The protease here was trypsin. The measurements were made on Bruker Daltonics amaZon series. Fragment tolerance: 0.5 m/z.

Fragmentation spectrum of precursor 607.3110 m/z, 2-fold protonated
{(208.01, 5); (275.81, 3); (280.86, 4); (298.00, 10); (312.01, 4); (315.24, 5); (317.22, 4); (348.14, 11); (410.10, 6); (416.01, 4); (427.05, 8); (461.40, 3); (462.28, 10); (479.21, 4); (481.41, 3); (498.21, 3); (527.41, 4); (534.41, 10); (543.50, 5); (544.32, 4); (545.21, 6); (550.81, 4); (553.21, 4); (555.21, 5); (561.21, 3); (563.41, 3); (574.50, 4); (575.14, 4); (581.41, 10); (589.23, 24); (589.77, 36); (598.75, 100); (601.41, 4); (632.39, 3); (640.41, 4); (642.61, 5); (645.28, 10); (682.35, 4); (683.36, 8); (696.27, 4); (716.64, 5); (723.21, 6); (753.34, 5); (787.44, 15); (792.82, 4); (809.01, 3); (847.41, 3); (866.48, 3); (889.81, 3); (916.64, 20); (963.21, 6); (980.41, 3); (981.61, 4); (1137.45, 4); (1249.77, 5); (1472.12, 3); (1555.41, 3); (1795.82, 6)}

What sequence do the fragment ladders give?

Given a precursor m/z of 607.3110 and a charge of 2+, the neutral mass equals 1212.607 Da.

y series (read from the C-terminus; start 19.018, water plus a proton):
y(n) 348.14: +329.12 = a gap that this step does not resolve
y(n) 461.40: +113.26 = L/I
y(n) 574.50: +113.10 = L/I
y(n) 645.28: +70.78 = A
y(n) 787.44: +142.16 = perhaps A + A
y(n) 916.64: +129.20 = E
What is left from the last y ion to MH+: 296.97 = maybe C(+57.02) + H; order not shown

Series: b; read from: N-terminus; start: a proton (1.007):
b2 298.00: +296.99 = maybe C(+57.02) + H; order not shown
b3 427.05: +129.05 = E
b4 498.21: +71.16 = A
b6 640.41: +142.20 = perhaps A + A
b7 753.34: +112.93 = L/I
b8 866.48: +113.14 = L/I
b9 980.41: +113.93 = N
End of the b ladder to MH+ - H2O: 215.19 = maybe K/Q + S, or N + T; order not shown

b 498.21 plus y 645.28 differs from the neutral mass plus two protons by 71.13 = A

These singly charged ions give only part of the sequence: [gap 296.99]EAAALLN[gap 215.19]. Any L could be I.

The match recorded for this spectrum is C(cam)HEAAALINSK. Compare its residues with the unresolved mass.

296.99: C(cam)H, 297.090 by calculation
215.19: SK, 215.127 by calculation
Its calculated mass is 1212.592 Da, and the precursor gives 1212.607.

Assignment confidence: 99%
Peak annotations:
b2 298.00
y3 348.14
b3 427.05
y4 461.40
b4 498.21
y10++ 527.41
b10++ 534.41
y5 574.50
b6 640.41
y6 645.28
b7 753.34
y8 787.44
b8 866.48
y9 916.64
b9 980.41